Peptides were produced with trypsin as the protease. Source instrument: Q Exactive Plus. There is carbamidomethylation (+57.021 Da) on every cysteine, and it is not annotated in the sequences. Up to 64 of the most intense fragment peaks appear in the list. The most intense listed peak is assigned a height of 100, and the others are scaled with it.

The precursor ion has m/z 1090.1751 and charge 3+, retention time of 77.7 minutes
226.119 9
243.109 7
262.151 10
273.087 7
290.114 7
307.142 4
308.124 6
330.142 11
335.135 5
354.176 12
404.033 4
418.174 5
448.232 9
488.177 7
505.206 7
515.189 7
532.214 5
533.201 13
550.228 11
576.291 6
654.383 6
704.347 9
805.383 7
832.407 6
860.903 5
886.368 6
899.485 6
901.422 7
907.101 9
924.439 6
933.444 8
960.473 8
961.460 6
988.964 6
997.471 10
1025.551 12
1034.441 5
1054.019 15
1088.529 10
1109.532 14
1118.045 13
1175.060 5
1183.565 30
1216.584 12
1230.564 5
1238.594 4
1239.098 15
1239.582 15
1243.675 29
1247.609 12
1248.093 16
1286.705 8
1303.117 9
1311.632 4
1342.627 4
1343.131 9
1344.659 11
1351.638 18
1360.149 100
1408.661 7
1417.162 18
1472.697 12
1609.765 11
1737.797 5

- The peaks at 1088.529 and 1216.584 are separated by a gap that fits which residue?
  gap=128.055; residue=glutamine (Q); residue mass=128.059

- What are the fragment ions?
  226.119 is int. PQ; 243.109 is int. QN; 262.151 is y2; 290.114 is b3-H2O; 308.124 is b3; 330.142 is int. SQN; 354.176 is int. PQQ; 418.174 is b4-H2O; 448.232 is y3; 532.214 is b5-H2O; 533.201 is b5-NH3; 550.228 is b5; 576.291 is y4; 704.347 is y5; 805.383 is y12++; 832.407 is y6; 860.903 is y13-NH3++; 886.368 is b8-NH3; 924.439 is y14-H2O++; 933.444 is y14++; 960.473 is y7; 988.964 is y15-NH3++; 997.471 is y15++; 1034.441 is b9; 1054.019 is y16++; 1088.529 is y8; 1109.532 is y17-NH3++; 1118.045 is y17++; 1175.060 is y18-NH3++; 1183.565 is y18++; 1216.584 is y9; 1238.594 is y19-H2O++; 1239.098 is y19-NH3++; 1247.609 is y19++; 1303.117 is y20-NH3++; 1311.632 is y20++; 1344.659 is y10; 1351.638 is y21-NH3++; 1360.149 is y21++; 1408.661 is y22-NH3++; 1417.162 is y22++; 1472.697 is y11; 1609.765 is y12

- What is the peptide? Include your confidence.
  GYSQNPQQMQLQQQHQQQQQQQQWSR
Reliability: confident